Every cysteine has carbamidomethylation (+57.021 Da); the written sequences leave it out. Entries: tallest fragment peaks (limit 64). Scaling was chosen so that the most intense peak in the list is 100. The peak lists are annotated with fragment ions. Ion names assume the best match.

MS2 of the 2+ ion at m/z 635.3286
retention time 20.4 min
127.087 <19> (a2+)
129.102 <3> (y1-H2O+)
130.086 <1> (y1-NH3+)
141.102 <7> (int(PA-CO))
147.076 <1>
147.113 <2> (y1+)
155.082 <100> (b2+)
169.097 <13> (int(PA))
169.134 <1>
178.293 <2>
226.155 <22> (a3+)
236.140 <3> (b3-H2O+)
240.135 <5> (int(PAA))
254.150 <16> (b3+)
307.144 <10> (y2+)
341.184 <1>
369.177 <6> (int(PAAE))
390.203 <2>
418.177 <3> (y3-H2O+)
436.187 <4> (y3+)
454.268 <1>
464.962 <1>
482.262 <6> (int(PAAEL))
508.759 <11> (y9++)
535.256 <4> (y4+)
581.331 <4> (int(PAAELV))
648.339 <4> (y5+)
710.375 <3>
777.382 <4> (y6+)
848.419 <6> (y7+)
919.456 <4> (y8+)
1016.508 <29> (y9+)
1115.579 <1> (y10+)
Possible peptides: {"GPVPAAELVECK": 0.99}
PTMs: only the fixed ones
Elemental formula: C55H92N14O18S
Calculated monoisotopic mass: 1268.6435 Da
Cleavages seen: 10 of 11
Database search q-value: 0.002
Observed mass: 1268.643 Da

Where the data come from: The sample material stems from Xenopus laevis. Experimental condition: material: egg extract replicating chromatin; fraction: band 02. Proteolysis was carried out with trypsin. Run on Orbitrap Fusion Lumos.